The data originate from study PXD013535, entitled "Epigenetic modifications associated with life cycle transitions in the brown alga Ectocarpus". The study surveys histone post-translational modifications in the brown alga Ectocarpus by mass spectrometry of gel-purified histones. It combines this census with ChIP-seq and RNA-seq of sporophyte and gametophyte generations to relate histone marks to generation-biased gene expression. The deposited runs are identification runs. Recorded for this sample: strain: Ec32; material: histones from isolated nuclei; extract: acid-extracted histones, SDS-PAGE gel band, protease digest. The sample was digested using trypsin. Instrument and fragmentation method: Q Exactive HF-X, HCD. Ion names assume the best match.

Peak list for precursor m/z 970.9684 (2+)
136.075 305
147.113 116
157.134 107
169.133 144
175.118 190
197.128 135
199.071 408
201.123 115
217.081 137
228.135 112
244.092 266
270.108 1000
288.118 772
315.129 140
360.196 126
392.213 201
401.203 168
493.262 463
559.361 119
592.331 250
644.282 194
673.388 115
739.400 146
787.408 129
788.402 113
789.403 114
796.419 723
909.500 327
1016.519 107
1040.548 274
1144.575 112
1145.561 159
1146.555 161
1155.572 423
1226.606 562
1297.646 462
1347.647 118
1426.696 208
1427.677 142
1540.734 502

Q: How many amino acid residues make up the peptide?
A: Residues: 19.

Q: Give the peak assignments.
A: y1 (147.11), y4 (392.21), y5 (493.26), y6 (592.33), y7 (739.40), y8 (796.42), y9 (909.50), y10 (1040.55), y11 (1155.57), y12 (1226.61), y13 (1297.65), y14 (1426.70), y15 (1540.73), b2 (217.08), b3 (288.12), b4 (401.20), b6 (644.28), b2-H2O (199.07), b3-H2O (270.11), internal-VT (201.12), internal-IN (228.14), internal-NE (244.09), internal-NEA (315.13)

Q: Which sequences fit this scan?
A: DTAINEAADMLGFVTSGTK (99%)

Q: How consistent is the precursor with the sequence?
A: The theoretical value, m/z 970.9671, yields a relative error of +1.3 ppm.

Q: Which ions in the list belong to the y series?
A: y1, y4, y5, y6, y7, y8, y9, y10, y11, y12, y13, y14 and y15.

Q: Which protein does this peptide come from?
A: Profilin (PFN1, D8LT76), residues 56 to 74.

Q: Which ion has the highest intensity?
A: m/z 270.108: b3-H2O, the first 3 residues (DTA), charge 1+ after loss of water.